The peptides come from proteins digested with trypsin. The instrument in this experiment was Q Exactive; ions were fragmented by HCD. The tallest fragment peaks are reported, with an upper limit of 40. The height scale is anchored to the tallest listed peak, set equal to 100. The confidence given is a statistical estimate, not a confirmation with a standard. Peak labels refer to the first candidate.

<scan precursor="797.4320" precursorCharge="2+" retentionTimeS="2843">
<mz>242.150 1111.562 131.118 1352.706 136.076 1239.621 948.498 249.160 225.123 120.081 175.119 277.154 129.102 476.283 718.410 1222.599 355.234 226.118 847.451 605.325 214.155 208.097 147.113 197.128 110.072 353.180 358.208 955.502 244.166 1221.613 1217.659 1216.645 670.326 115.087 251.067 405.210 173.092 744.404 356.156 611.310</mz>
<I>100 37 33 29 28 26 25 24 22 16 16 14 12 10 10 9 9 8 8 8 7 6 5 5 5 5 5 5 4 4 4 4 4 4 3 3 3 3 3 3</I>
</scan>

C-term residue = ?
Arginine, i.e. R.

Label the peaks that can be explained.
y1+ 175.119
y4+ 476.283
y5+ 605.325
y6+ 718.410
y7+ 847.451
y8+ 948.498
y9+ 1111.562
y10+ 1239.621
y11+ 1352.706
b2+ 242.150
b3+ 355.234
y10-H2O+ 1221.613
y10-NH3+ 1222.599
y10-H2O++ 611.310
b2-NH3+ 225.123
a2+ 214.155
Imm-Y 136.076

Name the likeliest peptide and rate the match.
#1 LQIQYTELESTIR (99%)

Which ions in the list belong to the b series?
b2 and b3.

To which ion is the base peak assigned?
The ion at m/z 242.150 is b2+, corresponding to the first 2 residues (LQ), charge 1+.